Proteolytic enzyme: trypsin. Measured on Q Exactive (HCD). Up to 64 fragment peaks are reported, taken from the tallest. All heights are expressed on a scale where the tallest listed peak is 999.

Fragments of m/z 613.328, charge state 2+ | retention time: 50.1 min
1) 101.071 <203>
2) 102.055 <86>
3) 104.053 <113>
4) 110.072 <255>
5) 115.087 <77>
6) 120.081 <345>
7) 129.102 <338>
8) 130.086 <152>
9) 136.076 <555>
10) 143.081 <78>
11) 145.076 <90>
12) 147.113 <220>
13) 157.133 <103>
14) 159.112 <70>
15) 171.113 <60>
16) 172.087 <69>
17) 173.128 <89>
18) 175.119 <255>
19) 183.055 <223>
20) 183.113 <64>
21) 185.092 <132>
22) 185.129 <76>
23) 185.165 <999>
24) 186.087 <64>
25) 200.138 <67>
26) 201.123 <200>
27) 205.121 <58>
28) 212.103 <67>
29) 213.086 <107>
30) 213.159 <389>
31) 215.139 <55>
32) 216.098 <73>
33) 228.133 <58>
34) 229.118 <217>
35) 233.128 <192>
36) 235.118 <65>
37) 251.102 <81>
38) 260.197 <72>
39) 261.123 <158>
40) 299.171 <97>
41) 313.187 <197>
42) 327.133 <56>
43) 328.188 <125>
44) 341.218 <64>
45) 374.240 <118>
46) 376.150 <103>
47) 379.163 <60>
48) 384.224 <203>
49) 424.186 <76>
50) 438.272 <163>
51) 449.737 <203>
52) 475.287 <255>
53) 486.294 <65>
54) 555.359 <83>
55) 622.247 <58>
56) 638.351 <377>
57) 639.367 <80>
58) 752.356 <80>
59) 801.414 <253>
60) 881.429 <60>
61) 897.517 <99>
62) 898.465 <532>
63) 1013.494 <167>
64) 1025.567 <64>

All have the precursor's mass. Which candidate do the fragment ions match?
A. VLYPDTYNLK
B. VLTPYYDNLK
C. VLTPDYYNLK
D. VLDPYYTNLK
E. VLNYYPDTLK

Answer: D
Ion matches (b and y): 6 for A, 5 for B, 5 for C, 11 for D and 4 for E.

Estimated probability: 0.99
Fragment annotation:
y1 147.113
y2 260.197
y3 374.240
y4 475.287
y5 638.351
y6 801.414
y7 898.465
y7^2 449.737
y8 1013.494
b2 213.159
b3 328.188
y1-H2O 129.102
y1-NH3 130.086
a2 185.165
int. DP-CO 185.092
int. NL-CO 200.138
int. LD-CO 201.123
int. DP 213.086
int. TN 216.098
int. NL 228.133
int. LD 229.118
int. PY-CO 233.128
int. PY 261.123
int. YY 327.133
int. DPY 376.150
int. YTN 379.163
int. PYY 424.186
int. PYYTNL 752.356
imm Y 136.076